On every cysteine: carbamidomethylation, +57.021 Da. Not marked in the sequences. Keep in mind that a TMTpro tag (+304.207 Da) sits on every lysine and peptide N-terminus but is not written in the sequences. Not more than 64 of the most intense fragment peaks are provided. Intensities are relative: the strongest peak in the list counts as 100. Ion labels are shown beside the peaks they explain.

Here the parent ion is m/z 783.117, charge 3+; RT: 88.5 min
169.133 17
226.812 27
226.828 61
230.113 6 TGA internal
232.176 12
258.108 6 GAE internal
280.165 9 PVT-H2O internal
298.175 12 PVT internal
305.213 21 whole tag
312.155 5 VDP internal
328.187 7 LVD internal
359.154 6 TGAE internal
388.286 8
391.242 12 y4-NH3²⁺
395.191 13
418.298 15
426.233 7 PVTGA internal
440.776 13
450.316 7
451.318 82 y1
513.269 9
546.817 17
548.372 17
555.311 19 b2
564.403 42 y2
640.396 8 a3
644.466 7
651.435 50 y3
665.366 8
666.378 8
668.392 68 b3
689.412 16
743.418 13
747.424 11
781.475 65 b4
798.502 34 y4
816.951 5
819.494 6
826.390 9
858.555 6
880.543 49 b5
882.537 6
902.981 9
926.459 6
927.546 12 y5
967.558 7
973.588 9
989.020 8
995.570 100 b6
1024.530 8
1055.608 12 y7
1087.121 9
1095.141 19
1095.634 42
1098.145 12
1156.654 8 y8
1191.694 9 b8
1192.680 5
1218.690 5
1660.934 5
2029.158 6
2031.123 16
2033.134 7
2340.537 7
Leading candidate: SYILVDPVTGAEFSLK - 0.99
Elemental formula: C97[13C]14H177N19[15N]4O31
Calculated mass: 2346.3332 Da
Intensity explained: 57%
Backbone bonds with an ion: 12 of 15
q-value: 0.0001
Protein: Uncharacterized protein (Bd2922, Q6MJ61)
Location: 134-149
Neutral mass: 2346.329 Da
Order taken from the database: S1-Y2, P7-V8, G10-A11

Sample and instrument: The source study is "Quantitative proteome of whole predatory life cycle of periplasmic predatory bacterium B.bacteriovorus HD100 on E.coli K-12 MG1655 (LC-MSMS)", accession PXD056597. The sample derives from Bdellovibrio bacteriovorus HD100. Sample details: strain: HD100 and K-12 MG1655; material: cell pellet; genotype: wild type; medium: Ca/HEPES buffer. Protease for the digest: trypsin. Acquisition was done on Orbitrap Fusion Lumos.